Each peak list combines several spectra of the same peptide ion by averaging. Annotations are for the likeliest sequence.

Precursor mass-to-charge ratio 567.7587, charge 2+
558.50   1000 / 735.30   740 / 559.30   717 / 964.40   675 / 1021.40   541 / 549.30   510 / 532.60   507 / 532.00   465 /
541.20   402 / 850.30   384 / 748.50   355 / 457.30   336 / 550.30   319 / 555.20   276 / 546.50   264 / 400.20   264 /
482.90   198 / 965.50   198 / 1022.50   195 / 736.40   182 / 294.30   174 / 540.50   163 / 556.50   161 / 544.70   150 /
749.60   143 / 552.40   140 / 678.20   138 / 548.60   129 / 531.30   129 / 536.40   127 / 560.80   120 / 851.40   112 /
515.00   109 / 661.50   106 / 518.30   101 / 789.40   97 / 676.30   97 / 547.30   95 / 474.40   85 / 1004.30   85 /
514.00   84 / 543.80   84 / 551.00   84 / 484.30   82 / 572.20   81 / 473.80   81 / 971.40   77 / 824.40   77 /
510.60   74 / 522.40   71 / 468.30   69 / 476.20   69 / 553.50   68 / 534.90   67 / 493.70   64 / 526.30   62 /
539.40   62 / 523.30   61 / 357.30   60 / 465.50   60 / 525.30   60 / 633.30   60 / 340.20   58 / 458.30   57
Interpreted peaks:
294.30,y2
457.30,y3
572.20,y4
735.30,y5
850.30,y6
964.40,y7
482.90,y7^2
1021.40,y8
400.20,b4
678.20,b6
555.20,y4-17
824.40,b7-17
971.40,b8-17
558.50,p-18^2
458.30,y3 M+1
736.40,y5 M+1
851.40,y6 M+1
965.50,y7 M+1
1022.50,y8 M+1
ID: LGNDYDYFK (99%)
Modifications: none; Elemental formula: C53H71N11O17; Matched intensity: 45%; Protein: NADPH--cytochrome P450 reductase (ccr1, P36587); Organism: Schizosaccharomyces pombe; Residues whose order the peaks leave open: F8-K9

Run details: The sample was obtained from Schizosaccharomyces pombe. The peptide ions were fragmented by CID. Fragment tolerance: 0.5 m/z.